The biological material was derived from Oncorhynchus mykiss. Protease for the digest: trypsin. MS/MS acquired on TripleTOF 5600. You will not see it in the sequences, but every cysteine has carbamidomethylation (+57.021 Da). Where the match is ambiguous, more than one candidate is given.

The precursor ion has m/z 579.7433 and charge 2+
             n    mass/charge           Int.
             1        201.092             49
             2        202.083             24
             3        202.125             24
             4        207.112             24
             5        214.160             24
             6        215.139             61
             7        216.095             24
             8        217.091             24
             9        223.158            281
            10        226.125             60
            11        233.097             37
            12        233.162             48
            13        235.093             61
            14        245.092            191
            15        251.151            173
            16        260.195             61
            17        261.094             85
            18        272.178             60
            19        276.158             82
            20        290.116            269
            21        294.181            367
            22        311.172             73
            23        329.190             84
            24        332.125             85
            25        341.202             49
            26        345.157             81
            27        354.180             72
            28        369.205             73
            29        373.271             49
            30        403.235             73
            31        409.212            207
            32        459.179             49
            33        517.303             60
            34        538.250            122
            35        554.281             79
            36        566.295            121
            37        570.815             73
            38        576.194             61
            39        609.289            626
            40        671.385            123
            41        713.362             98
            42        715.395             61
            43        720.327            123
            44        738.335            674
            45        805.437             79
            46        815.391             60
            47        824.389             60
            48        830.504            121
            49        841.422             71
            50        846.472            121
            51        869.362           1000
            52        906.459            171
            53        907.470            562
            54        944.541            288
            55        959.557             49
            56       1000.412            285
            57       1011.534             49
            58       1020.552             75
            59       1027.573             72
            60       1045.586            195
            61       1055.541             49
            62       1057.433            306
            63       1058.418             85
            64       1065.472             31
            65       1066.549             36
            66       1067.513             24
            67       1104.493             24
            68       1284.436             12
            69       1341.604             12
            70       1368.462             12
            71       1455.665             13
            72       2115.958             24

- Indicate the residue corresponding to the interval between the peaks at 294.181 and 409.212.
  Difference 115.031, in line with aspartate (D) (residue mass 115.027).

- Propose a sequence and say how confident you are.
  TGMMEAEDFK
Probability correct: 99%
Other candidates: nothing close

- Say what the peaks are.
  869.362: y7+
738.335: y6+
609.289: y5+
294.181: y2+
1057.433: y9+
1000.412: y8+
290.116: b3+
409.212: y3+
720.327: y6-H2O+
538.250: y4+
332.125: MEA internal

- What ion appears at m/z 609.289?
  The signal at m/z 609.289 corresponds to y5+, namely the last 5 residues (AEDFK), charge 1+.

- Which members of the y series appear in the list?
  y2, y3, y4, y5, y6, y7, y8 and y9.

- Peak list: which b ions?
  b3.

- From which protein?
  Actinin, alpha 1 (A0A8K9V837), residues 794 to 803; number of other genes with the same peptide: 5.